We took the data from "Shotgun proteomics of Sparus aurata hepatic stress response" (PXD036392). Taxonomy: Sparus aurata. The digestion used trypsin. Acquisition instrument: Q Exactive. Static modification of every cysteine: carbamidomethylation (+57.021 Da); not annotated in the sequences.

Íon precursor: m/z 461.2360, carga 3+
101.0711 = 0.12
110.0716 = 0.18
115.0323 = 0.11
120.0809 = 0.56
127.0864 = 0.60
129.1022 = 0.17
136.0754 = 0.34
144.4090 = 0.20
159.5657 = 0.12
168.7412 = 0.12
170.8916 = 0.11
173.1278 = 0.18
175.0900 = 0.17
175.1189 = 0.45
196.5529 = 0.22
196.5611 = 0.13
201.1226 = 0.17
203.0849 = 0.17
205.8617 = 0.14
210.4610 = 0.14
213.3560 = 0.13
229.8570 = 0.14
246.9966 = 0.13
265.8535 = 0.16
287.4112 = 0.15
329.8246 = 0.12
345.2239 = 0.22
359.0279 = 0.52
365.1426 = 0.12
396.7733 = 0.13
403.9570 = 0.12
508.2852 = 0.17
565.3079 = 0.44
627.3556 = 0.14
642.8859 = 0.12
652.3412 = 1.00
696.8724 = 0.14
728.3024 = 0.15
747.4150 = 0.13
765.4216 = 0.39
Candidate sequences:
- AMAANSALSGYGIR, 99%
Modifications: none | Calculated monoisotopic mass: 1380.6820 Da | Mass error: +3.0 ppm | Bond coverage: 7 of 13 | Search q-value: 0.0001 | From protein: 15-hydroxyprostaglandin dehydrogenase [NAD(+)] (zgc:56585, A0A671YDM0) | Residues: 225-238 | Taxon: Sparus aurata | Residues whose order the peaks leave open: A1-M2, A3-A7, G12-I13
Fragment ions:
- 652.3412: y6
- 175.1189: y1
- 565.3079: y5
- 765.4216: y7
- 136.0754: imm. Y
- 345.2239: y3
- 203.0849: b2
- 508.2852: y4
- 175.0900: a2
- 747.4150: y7-H2O
- 365.1426: SGYG internal